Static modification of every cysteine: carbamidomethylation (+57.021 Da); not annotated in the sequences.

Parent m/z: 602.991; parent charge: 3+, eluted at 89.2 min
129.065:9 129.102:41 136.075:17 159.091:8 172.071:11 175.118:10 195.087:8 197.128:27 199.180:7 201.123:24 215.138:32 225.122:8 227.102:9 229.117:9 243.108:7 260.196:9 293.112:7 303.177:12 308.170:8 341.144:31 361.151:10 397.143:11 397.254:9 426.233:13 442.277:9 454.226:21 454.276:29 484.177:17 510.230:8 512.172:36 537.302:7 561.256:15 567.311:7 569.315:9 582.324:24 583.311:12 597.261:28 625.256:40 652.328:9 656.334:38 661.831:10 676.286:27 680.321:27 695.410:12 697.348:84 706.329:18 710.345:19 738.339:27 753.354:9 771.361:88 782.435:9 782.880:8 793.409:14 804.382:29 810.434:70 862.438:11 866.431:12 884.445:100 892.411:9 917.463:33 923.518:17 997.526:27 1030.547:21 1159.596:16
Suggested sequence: DLKPENILLDSDGHIK
Estimated confidence: 99%
Formula: C79H131N21O27; Theoretical neutral mass: 1805.9523 Da; Measured neutral mass: 1805.951 Da
Ions assigned: 129.102 is y1-H2O+, 195.087 is int GH, 201.123 is a2+, 227.102 is int PE, 229.117 is b2+, 260.196 is y2+, 308.170 is int GHI, 341.144 is int PEN, 397.143 is int SDGH, 397.254 is y3+, 454.226 is int PENI, 454.276 is y4+, 567.311 is b10-H2O++, 583.311 is b5+, 656.334 is y6+, 680.321 is b6-NH3+, 697.348 is b6+, 753.354 is y7-H2O+, 771.361 is y7+, 782.435 is a7+, 793.409 is b7-NH3+, 810.434 is b7+, 866.431 is y8-H2O+, 884.445 is y8+, 923.518 is b8+, 997.526 is y9+

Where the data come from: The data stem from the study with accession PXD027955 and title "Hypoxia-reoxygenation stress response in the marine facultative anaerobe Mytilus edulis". Organism: Mytilus edulis. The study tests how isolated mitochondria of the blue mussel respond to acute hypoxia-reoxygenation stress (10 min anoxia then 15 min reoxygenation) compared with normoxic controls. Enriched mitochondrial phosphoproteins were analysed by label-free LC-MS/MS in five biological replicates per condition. The sample: material: digestive gland mitochondria; extract: phosphoprotein enrichment; treatment: normoxic control. Digested with trypsin. Instrument = Q Exactive.